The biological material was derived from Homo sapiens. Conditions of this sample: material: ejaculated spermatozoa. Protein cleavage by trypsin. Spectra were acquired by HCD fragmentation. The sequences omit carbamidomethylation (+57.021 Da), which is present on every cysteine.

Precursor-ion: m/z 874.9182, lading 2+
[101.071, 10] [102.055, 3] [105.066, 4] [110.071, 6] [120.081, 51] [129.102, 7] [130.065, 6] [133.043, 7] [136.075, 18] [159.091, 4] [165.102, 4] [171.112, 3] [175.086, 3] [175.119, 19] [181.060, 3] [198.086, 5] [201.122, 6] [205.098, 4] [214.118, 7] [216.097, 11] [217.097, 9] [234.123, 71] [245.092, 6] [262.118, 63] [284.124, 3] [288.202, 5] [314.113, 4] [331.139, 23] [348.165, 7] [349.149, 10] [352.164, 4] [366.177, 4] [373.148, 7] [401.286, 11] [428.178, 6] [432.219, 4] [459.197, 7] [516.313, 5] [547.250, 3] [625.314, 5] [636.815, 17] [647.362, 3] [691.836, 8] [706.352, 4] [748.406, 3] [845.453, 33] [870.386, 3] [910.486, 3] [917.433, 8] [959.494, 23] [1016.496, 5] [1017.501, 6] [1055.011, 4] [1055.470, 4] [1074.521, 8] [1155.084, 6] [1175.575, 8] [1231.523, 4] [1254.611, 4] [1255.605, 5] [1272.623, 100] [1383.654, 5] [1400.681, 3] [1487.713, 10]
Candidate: NFSQPTDNPTMDLLR
Confidence: 99%
PTMs: none | Molecular formula: C74H117N21O26S | Calculated mass: 1747.8199 Da | Error: +1.1 ppm | Bond coverage: 12 of 14 | Species: Homo sapiens | Residues the ladder does not order: N1-F2, T10-M11
Annotation: y11 (1272.62); a2 (234.12); b2 (262.12); immonium F (120.08); y7 (845.45); y8 (959.49); b3-18 (331.14); y1 (175.12); y11^2+ (636.82); y3 (401.29); internal-SQ (216.10); b3 (349.15); immonium Q (101.07); y13 (1487.71); y9 (1074.52); y12-18^2+ (691.84); y10 (1175.58); b4-18 (459.20); b2-17 (245.09); internal-PTDN (428.18); y11-17 (1255.61); y12-17 (1383.65); y4 (516.31); internal-SQ-18 (198.09); y2 (288.20); y11-18 (1254.61); y6 (748.41); y12 (1400.68)